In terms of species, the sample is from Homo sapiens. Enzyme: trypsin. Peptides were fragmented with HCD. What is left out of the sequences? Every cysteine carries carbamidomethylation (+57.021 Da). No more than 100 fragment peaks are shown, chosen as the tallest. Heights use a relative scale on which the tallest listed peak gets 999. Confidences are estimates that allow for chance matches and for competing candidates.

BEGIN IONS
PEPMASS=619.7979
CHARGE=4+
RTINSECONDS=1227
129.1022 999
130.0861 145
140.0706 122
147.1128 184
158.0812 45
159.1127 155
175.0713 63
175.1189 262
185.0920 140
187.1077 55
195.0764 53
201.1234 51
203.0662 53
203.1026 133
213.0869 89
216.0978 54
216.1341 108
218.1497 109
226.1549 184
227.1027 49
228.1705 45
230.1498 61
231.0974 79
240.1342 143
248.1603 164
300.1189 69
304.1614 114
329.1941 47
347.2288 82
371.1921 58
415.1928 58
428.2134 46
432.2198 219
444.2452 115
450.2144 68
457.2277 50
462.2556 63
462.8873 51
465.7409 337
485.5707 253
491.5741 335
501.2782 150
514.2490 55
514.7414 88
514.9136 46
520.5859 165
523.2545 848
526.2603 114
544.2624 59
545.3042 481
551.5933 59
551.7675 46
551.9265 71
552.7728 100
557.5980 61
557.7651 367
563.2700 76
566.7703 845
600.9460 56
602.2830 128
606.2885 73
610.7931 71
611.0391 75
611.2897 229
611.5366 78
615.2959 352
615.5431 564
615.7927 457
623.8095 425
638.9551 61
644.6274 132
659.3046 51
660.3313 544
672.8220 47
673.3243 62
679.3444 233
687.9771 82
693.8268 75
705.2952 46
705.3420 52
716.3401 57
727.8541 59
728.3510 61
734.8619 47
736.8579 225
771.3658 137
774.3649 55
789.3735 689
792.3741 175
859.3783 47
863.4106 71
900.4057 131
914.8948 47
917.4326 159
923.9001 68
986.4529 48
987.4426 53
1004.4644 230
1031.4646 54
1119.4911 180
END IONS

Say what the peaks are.
175.0713 int. DS-CO | 175.1189 y1 | 185.0920 int. SP | 203.0662 int. DS | 216.0978 int. SQ | 226.1549 int. PK | 230.1498 int. KT | 300.1189 int. DSP | 304.1614 y2 | 329.1941 b5 2+ | 371.1921 int. LQE | 415.1928 y3-NH3 | 428.2134 int. DSPK | 432.2198 y3 | 450.2144 y7-H2O 2+ | 457.2277 b8-NH3 2+ | 465.7409 b8 2+ | 491.5741 b13 3+ | 501.2782 b4 | 514.2490 b9-H2O 2+ | 514.7414 b9-NH3 2+ | 520.5859 b14 3+ | 523.2545 b9 2+ | 545.3042 y4 | 557.7651 b10-H2O 2+ | 563.2700 b15 3+ | 566.7703 b10 2+ | 606.2885 b16 3+ | 615.2959 b11 2+ | 615.5431 precursor-NH3 4+ | 615.7927 precursor-NH3 4+ M+1 | 644.6274 b17 3+ | 659.3046 y17 3+ | 660.3313 y5 | 672.8220 y11 2+ | 673.3243 y11 2+ M+1 | 679.3444 b12 2+ | 716.3401 y12 2+ | 727.8541 b13-H2O 2+ | 728.3510 b13-NH3 2+ | 736.8579 b13 2+ | 771.3658 y6-H2O | 789.3735 y6 | 900.4057 y7-NH3 | 917.4326 y7 | 986.4529 y8-H2O | 987.4426 y8-NH3 | 1004.4644 y8 | 1119.4911 y9

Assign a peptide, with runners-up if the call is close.
1. RKTDRGTDDSPKDSQEDLQER (confident)

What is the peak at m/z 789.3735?
m/z 789.3735 corresponds to y6, i.e. the last 6 residues (EDLQER), charge 1+.

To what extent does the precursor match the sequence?
A theoretical m/z of 619.7969 puts the error at +1.6 ppm.